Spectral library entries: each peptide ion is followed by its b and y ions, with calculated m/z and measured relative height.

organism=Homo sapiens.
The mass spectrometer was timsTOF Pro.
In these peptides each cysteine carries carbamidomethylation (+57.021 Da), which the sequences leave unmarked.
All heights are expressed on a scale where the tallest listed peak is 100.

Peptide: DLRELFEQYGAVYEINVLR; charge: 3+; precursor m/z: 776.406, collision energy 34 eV
385.219 16 b3
387.271 40 y3
387.711 24 b6++
452.232 17 b7++
453.756 7 y7++
501.314 22 y4
514.262 8 b4
516.261 51 b8++
597.793 12 b9++
614.398 45 y5
626.304 22 b10++
627.346 23 b5
648.851 37 y11++
661.822 27 b11++
711.357 22 b12++
712.880 20 y12++
743.441 38 y6
774.414 17 b6
792.888 27 b13++
903.457 35 b7
906.504 100 y7
907.478 18 y15++
913.952 52 b15++
971.999 22 y16++
1005.573 12 y8
1031.516 15 b8
1076.610 15 y9
1133.631 23 y10
1194.579 18 b9
1322.638 6 b11

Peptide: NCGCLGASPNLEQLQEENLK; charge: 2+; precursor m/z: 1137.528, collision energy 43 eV
275.081 61 b2
332.102 39 b3
374.240 60 y3
492.133 35 b4
503.282 37 y4
605.217 70 b5
632.325 90 y5
662.238 46 b6
733.276 100 b7
760.384 5 y6
820.308 38 b8
873.468 34 y7
1001.526 43 y8
1031.403 61 b10
1130.569 29 y9
1144.487 42 b11
1243.653 26 y10
1273.530 20 b12
1454.749 40 y12
1541.781 39 y13

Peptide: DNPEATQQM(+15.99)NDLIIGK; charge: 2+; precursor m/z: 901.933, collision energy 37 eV
317.218 95 y3
430.302 80 y4
456.173 78 b4
527.210 69 b5
543.386 49 y5
628.257 100 b6
756.316 36 b7
772.456 37 y7
884.374 7 b8
919.492 67 y8
1031.410 43 b9
1047.550 17 y9
1175.609 55 y10
1260.480 18 b11
1276.657 68 y11
1373.564 37 b12
1573.789 50 y14

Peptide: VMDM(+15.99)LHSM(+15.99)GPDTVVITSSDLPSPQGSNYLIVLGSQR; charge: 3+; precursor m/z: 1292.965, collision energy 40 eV
447.231 23 y4
659.383 100 y6
766.415 45 y14++
772.468 42 y7
858.457 51 y16++
1024.952 72 b19++
1110.069 55 y21++

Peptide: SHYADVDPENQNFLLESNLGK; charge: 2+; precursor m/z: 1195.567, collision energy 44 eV
388.162 69 b3
431.261 61 y4
518.293 99 y5
574.226 42 b5
647.336 77 y6
673.294 81 b6
788.321 67 b7
1014.416 56 b9
1020.572 100 y9

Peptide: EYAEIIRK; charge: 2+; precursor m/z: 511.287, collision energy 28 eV
293.113 27 b2
303.214 4 y2
364.150 43 b3
416.298 100 y3
529.382 36 y4
658.425 62 y5
729.462 66 y6
875.462 10 b7
892.525 19 y7

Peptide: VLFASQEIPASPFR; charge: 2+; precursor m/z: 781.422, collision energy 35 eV
213.160 27 b2
322.187 37 y2
360.228 24 b3
419.240 19 y3
431.265 22 b4
506.272 12 y4
518.297 16 b5
577.309 12 y5
646.356 23 b6
674.362 100 y6
775.398 47 b7
787.446 34 y7
888.483 27 b8
916.489 27 y8
985.535 13 b9
1044.547 22 y9
1056.572 16 b10
1131.579 43 y10
1143.604 15 b11
1202.616 36 y11
1349.685 9 y12